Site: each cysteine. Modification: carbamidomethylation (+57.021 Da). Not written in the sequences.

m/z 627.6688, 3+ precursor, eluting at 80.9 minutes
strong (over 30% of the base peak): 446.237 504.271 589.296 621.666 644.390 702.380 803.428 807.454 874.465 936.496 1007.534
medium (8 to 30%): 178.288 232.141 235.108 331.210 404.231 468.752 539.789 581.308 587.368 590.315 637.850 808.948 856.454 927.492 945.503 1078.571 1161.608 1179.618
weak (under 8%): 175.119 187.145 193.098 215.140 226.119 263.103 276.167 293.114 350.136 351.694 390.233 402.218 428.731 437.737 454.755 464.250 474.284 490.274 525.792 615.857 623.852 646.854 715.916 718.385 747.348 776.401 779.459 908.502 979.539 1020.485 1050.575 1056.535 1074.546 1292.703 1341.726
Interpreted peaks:
y1 +R 175.119
y2 +G 232.141
y3 +V 331.210
y4 +D 446.237
y5 +E[+14.0157] 589.296
y6 +L 702.380
y6^2+ 351.694
y7 +T 803.428
y7^2+ 402.218
y8 +A 874.465
y8^2+ 437.737
y9 +A 945.503
y10 +E 1074.546
b4 474.284
b5 +L 587.368
b6 +G 644.390
b7 +Y 807.454
b7^2+ 404.231
b8 +E 936.496
b8^2+ 468.752
b9 +A 1007.534
b9^2+ 504.271
b10 +A 1078.571
b10^2+ 539.789
b11 +T 1179.618
b11^2+ 590.315
b12 +L 1292.703
b12^2+ 646.854
b13^2+ +E[+14.0157] 718.385
y8-H2O 856.454
y8-H2O^2+ 428.731
y9-H2O 927.492
y9-H2O^2+ 464.250
y10-H2O 1056.535
b11-H2O 1161.608
b11-H2O^2+ 581.308
b12-H2O^2+ 637.850
a7 779.459
a8 908.502
a9 979.539
a10 1050.575
precursor-H2O^3+ 621.666
int TL-CO 187.145
int TL 215.140
int YE 293.114
int GYE 350.136
Suggested sequence: RFGLLGYEAATLE[+14.0157]DVGR
Estimated confidence: fairly confident, 90%
Runners-up: -
Calculated mass: 1879.9792 Da; Precursor mass error: +2.8 ppm; Cleavages seen: 13 of 16; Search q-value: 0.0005; Protein: RNA polymerase sigma factor RpoS (rpoS, P13445); Protein positions: 277-293; Protein's organism: Escherichia coli; Observed mass: 1879.985 Da; Order taken from the database: R1-L4

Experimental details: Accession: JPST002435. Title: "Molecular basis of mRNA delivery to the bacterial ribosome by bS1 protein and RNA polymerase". The sample derives from Escherichia coli. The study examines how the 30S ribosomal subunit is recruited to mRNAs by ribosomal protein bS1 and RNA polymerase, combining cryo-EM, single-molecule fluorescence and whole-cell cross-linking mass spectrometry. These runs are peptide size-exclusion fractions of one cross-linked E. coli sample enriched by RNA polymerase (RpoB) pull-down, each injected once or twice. Sample details: fraction: peptide SEC fraction 9. Cleavage enzyme: trypsin. The spectra come from Orbitrap Fusion Lumos, and fragmentation was by HCD.